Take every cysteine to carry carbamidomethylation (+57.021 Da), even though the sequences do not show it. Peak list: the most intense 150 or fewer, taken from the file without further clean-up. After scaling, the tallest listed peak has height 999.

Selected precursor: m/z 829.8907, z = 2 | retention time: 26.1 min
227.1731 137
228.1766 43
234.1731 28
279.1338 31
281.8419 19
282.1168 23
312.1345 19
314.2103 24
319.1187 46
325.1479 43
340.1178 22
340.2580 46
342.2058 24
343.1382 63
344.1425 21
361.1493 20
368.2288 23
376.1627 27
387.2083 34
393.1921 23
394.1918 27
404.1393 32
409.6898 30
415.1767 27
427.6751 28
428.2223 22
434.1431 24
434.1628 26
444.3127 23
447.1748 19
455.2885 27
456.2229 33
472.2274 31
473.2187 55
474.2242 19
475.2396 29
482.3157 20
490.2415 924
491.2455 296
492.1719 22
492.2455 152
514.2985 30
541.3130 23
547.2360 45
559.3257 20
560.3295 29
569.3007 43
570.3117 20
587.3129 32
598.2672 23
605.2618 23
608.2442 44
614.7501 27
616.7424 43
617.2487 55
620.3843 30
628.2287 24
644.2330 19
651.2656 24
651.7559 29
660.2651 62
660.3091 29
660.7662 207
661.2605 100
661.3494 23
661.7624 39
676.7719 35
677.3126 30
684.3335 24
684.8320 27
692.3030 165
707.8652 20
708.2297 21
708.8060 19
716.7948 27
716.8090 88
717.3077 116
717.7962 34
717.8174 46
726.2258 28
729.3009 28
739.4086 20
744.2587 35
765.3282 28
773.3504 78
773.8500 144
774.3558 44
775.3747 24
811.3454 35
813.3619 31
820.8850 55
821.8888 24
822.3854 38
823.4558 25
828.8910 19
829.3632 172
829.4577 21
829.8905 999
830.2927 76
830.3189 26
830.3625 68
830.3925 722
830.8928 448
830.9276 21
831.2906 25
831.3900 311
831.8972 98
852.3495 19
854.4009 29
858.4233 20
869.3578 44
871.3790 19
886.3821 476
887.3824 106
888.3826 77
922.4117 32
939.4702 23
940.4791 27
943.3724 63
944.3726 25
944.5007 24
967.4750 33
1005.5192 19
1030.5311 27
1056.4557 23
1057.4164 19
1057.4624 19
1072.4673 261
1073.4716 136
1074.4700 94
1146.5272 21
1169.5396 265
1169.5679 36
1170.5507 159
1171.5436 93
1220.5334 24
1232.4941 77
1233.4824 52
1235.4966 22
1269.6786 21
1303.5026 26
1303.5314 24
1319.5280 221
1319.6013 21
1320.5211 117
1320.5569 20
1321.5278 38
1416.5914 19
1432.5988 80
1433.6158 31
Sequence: LLISCWGHSDPSMR
Reliability: almost certain
Not ruled out: -
Molecular formula: C71H111N21O21S2
Intensity explained: 57%
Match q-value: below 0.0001
Source protein: 5'-3' exonuclease PLD3 (Pld3, O35405)
Location: 360-373
Ions assigned:
829.8905  prec^2
490.2415  y4
886.3821  y8
491.2455  y4 M+1
1169.5396  b10
1072.4673  y9
1319.5280  y11
692.3030  y6
1170.5507  b10 M+1
492.2455  y4 M+2
773.8500  y13^2 M+1
227.1731  b2
1073.4716  y9 M+1
1320.5211  y11 M+1
717.3077  y12^2 M+1
887.3824  y8 M+1
1074.4700  y9 M+2
716.8090  y12^2
1432.5988  y12
773.3504  y13^2
888.3826  y8 M+2
1232.4941  y10
660.2651  y11^2
473.2187  y4-NH3
820.8850  prec-H2O^2
617.2487  y10^2 M+1
340.2580  b3
774.3558  y13^2 M+2
608.2442  y10-NH3^2
869.3578  y8-NH3
569.3007  b5-H2O
228.1766  b2 M+1
616.7424  y10^2
1321.5278  y11 M+2
811.3454  y7-H2O
967.4750  b8
404.1393  int(CWG)
587.3129  b5
472.2274  y4-H2O
677.3126  b12^2
475.2396  b8-H2O^2
651.7559  y11-NH3^2
415.1767  y7^2
376.1627  y3-NH3
651.2656  y11-H2O^2
605.2618  y5
282.1168  int(GHS)
393.1921  y3
559.3257  a5
474.2242  y4-NH3 M+1

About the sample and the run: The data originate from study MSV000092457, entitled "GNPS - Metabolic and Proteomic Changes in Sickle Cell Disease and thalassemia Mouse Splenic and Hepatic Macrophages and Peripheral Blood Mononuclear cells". Source organism: Mus musculus. The proteins underwent trypsin digestion. Measured on timsTOF Pro 2.